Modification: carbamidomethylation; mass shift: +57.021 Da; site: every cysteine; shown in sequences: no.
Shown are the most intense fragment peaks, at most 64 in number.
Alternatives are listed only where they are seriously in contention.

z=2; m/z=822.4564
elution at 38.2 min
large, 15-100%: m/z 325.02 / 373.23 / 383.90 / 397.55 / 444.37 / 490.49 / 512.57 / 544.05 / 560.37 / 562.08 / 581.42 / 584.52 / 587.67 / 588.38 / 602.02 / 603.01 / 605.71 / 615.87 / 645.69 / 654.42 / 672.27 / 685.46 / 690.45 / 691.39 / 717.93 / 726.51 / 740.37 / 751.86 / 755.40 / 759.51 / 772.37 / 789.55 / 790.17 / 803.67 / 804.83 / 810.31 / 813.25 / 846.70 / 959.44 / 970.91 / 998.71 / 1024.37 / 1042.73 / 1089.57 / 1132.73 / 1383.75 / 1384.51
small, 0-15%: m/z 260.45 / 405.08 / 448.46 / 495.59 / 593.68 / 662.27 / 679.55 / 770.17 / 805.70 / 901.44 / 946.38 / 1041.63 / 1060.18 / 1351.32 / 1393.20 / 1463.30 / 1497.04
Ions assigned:
373.23	y3
584.52	y5
685.46	y6
1041.63	y10
1383.75	y13
1497.04	y14
789.55	b7
959.44	b9
772.37	b7-NH3
Rank 1: FIDVQADGLTPNIIK (prob. 99%)
Molecular formula: C75H122N18O23 | Backbone bonds with an ion: 7 of 14 | Organism: Anaerotignum neopropionicum | Precursor neutral mass: 1642.898 Da | Order taken from the database: D3-Q5, A6-D7, G8-L9, P11-N12, I13-K15

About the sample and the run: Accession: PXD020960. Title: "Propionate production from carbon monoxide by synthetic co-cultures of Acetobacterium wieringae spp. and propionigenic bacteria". The study's record names Acetobacterium wieringae and Anaerotignum neopropionicum DSM 3847. Recorded for this sample: strain: Acetobacterium wieringae strain JM + Anaerotignum neopropionicum DSM 3847; material: cell pellet; treatment: carbon monoxide with 20 mM acetate; medium: basal medium with 1 mM formate, 0.1 g/L yeast extract, 20 mM acetate, CO/N2/CO2 (50:30:20) headspace; time: day 15; extract: SDS lysate, in-gel trypsin digest; fraction: gel slice 1. Enzyme: trypsin. Instrument = LTQ Orbitrap; fragmentation = CID. The fragment scans are low resolution (about ±0.5 m/z).